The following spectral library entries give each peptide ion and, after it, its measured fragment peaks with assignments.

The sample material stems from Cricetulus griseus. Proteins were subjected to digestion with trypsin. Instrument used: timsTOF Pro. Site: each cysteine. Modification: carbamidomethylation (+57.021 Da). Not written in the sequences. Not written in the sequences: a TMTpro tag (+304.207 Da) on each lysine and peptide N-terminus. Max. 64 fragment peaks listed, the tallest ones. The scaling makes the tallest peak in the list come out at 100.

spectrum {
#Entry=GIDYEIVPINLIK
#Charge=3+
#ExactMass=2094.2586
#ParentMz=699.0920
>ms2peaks
• 102.055 | 3 "Imm-E"
• 125.082 | 2
• 136.077 | 69 "Imm-Y"
• 141.102 | 5
• 147.052 | 3
• 169.134 | 2
• 175.144 | 2
• 176.095 | 3
• 179.158 | 2
• 183.149 | 35
• 186.155 | 2
• 189.129 | 2
• 211.148 | 7
• 219.173 | 2
• 230.170 | 7
• 233.183 | 5
• 237.098 | 5
• 239.154 | 5
• 251.250 | 74
• 255.156 | 81
• 257.256 | 93
• 259.264 | 100
• 261.270 | 92
• 265.282 | 96
• 307.167 | 2
• 317.198 | 2
• 325.189 | 5 "internal-PIN"
• 347.183 | 3
• 362.237 | 3 "b(1)+"
• 369.169 | 2
• 388.287 | 2
• 397.206 | 4
• 399.272 | 5
• 401.248 | 2
• 410.272 | 4
• 438.268 | 8 "internal-PINL"
• 441.729 | 2
• 447.329 | 2 "a(2)+"
• 451.319 | 26 "y(1)+"
• 475.317 | 5 "b(2)+"
• 546.396 | 4 "y(2)-H2O+"
• 551.350 | 2 "internal-PINLI"
• 564.403 | 30 "y(2)+"
• 580.354 | 2
• 589.339 | 3
• 590.344 | 45 "b(3)+"
• 609.424 | 2
• 677.486 | 11 "y(3)+"
• 705.391 | 2
• 725.414 | 6 "a(4)+"
• 753.409 | 32 "b(4)+"
• 766.454 | 2
• 776.488 | 2
• 791.527 | 26 "y(4)+"
• 802.497 | 5
• 854.456 | 12 "a(5)+"
• 881.452 | 2
• 882.451 | 99 "b(5)+"
• 904.610 | 4 "y(5)+"
• 914.608 | 2
• 967.541 | 7 "a(6)+"
• 995.538 | 34 "b(6)+"
• 1001.669 | 18 "y(6)+"
• 1094.603 | 7 "b(7)+"
}
Certainty: near certain

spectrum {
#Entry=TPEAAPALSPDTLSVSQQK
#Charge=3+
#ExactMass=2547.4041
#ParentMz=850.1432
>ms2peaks
• 112.081 | 3
• 141.103 | 20
• 144.068 | 2
• 153.119 | 2
• 157.102 | 8
• 169.099 | 19
• 173.131 | 3
• 185.095 | 7
• 201.123 | 3
• 213.089 | 10
• 227.104 | 3
• 251.248 | 56
• 255.250 | 62
• 257.255 | 72
• 259.264 | 82
• 263.278 | 74
• 267.290 | 72
• 275.177 | 2
• 296.124 | 6
• 305.215 | 2 "cleaved tag"
• 317.218 | 7
• 369.210 | 4 "internal-PALS"
• 373.168 | 7
• 381.216 | 2
• 399.232 | 5
• 406.259 | 11 "b(1)+"
• 427.233 | 5
• 433.156 | 3
• 436.247 | 5
• 451.319 | 10 "y(1)+"
• 452.223 | 3
• 470.237 | 2
• 496.237 | 4
• 514.251 | 4 "internal-PDTLS"
• 562.348 | 3 "y(2)-NH3+"
• 571.826 | 3
• 579.377 | 27 "y(2)+"
• 583.262 | 3
• 601.283 | 3
• 632.355 | 8 "b(3)+"
• 682.333 | 3
• 689.430 | 3 "y(3)-H2O+"
• 690.406 | 4 "y(3)-NH3+"
• 702.392 | 4
• 703.394 | 28 "b(4)+"
• 707.433 | 8 "y(3)+"
• 720.402 | 3
• 746.403 | 3
• 773.432 | 5
• 774.430 | 100 "b(5)+"
• 777.440 | 5 "y(4)-NH3+"
• 794.466 | 52 "y(4)+"
• 876.506 | 2 "y(5)-NH3+"
• 892.538 | 2
• 893.538 | 7 "y(5)+"
• 914.515 | 5 "y(15)-H2O++"
• 942.519 | 17 "b(7)+"
• 963.536 | 4 "y(6)-NH3+"
• 980.567 | 27 "y(6)+"
• 1034.584 | 2
• 1055.609 | 12 "b(8)+"
• 1142.644 | 17 "b(9)+"
• 1406.797 | 3
• 1619.854 | 3
}
Certainty: near certain

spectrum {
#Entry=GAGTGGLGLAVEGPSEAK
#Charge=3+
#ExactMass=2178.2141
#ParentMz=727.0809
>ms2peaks
• 143.118 | 20
• 155.082 | 5 "internal-GP"
• 158.101 | 2
• 169.062 | 1
• 172.110 | 2
• 225.132 | 2
• 253.236 | 49
• 257.256 | 55
• 259.264 | 54
• 261.270 | 53
• 265.284 | 67
• 281.127 | 6
• 305.216 | 2 "cleaved tag"
• 307.145 | 1
• 313.222 | 5
• 317.155 | 4
• 333.156 | 4
• 335.136 | 2
• 339.159 | 2
• 341.210 | 6
• 345.186 | 2
• 353.195 | 3
• 377.176 | 1
• 385.173 | 1 "internal-PSEA"
• 397.140 | 2
• 409.233 | 1
• 418.245 | 3 "y(5)++"
• 433.272 | 3 "b(2)+"
• 451.318 | 12 "y(1)+"
• 490.297 | 3 "b(3)+"
• 494.791 | 3
• 522.357 | 17 "y(2)+"
• 573.337 | 2 "b(4)-H2O+"
• 591.339 | 6 "b(4)+"
• 630.378 | 6
• 648.361 | 9 "b(5)+"
• 651.399 | 13 "y(3)+"
• 676.366 | 2
• 687.374 | 3 "b(6)-H2O+"
• 704.382 | 3
• 705.384 | 61 "b(6)+"
• 720.419 | 4 "y(4)-H2O+"
• 738.432 | 16 "y(4)+"
• 748.416 | 2
• 790.474 | 9 "a(7)+"
• 817.464 | 1
• 818.467 | 24 "b(7)+"
• 831.498 | 1
• 835.483 | 21 "y(5)+"
• 847.498 | 6 "a(8)+"
• 874.492 | 4 "y(6)-H2O+"
• 875.488 | 100 "b(8)+"
• 892.505 | 25 "y(6)+"
• 942.571 | 2
• 960.582 | 7 "a(9)+"
• 988.575 | 11 "b(9)+"
• 1003.531 | 4 "y(7)-H2O+"
• 1021.548 | 11 "y(7)+"
• 1031.599 | 3
• 1041.637 | 4
• 1059.612 | 15 "b(10)+"
• 1120.619 | 4 "y(8)+"
• 1158.680 | 3 "b(11)+"
• 1299.786 | 2
}
Certainty: near certain